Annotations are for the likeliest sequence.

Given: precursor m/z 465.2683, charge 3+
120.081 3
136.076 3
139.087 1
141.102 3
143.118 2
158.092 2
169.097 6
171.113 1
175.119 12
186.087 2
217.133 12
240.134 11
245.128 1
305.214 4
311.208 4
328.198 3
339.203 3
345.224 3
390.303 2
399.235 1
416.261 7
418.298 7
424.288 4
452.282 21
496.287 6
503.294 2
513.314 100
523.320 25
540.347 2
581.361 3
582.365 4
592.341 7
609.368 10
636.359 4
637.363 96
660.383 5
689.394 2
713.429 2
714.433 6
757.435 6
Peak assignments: 175.12 (y1 +R), 345.22 (y3 +AV), 416.26 (y4 +A), 513.31 (y5 +P), 660.38 (y6 +F), 757.44 (y7 +P), 452.28 (b1 +[TMTpro]-F), 523.32 (b2 +A), 637.36 (b3 +N), 158.09 (y1-NH3), 328.20 (y3-NH3), 399.24 (y4-NH3), 496.29 (y5-NH3), 424.29 (a1), 609.37 (a3), 141.10 (int. PA-CO), 143.12 (int. AV-CO), 169.10 (int. PA), 171.11 (int. AV), 186.09 (int. AN), 217.13 (int. PF-CO), 240.13 (int. PAA), 245.13 (int. PF), 339.20 (int. PAAV), 120.08 (immonium F), 305.21 (whole tag)
Candidate peptides:
* [TMTpro]-FANPFPAAVR (99%)
Calculated monoisotopic mass: 1392.7839 Da; Precursor mass error: -0.6 ppm; From protein: Propionyl-CoA carboxylase beta chain, mitochondrial (Pccb, P07633); Protein positions: 492-501; Organism: Rattus norvegicus; Measured neutral mass: 1392.783 Da

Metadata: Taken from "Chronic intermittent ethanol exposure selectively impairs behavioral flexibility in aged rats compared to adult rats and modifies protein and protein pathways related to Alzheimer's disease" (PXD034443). The specimen is from Rattus norvegicus. Experimental condition: material: hippocampus; time: aged (70 weeks old at start); tmt mix: ethanol gavage and water gavage rats; fraction: 5. Proteins were digested with trypsin. Data acquired on Q Exactive HF.